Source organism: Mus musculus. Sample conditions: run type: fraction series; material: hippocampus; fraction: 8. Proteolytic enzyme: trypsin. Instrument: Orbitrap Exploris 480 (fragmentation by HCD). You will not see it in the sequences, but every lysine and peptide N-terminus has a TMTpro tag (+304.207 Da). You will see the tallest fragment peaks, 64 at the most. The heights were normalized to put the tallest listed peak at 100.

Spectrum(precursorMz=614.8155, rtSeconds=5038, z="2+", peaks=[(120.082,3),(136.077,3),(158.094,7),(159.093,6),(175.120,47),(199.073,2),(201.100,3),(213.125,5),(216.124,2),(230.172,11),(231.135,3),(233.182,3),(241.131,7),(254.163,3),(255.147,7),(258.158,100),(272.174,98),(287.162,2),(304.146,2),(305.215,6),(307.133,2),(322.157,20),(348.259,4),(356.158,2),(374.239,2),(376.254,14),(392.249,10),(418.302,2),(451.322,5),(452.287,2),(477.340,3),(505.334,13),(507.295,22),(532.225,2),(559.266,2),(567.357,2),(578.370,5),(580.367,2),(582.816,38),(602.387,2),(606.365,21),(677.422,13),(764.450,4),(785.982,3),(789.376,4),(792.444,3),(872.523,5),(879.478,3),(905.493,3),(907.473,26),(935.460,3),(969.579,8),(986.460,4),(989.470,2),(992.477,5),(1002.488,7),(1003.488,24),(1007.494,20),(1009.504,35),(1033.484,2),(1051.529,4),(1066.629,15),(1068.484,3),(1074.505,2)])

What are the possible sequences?
AMVWDM[+15.9949]R
ID confidence: firm, 98%

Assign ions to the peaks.
y1 175.120; y2 322.157; b1 376.254; b2 507.295; b3 606.365; b4 792.444; b5 907.473; y1-17 158.094; y2-64 258.158; y2-18 304.146; y4-64 559.266; y6-64 789.376; a1 348.259; a3 578.370; a4 764.450; a5 879.478; precursor-64^2 582.816; int MVWD 532.225; imm. W 159.093; tag ion 305.215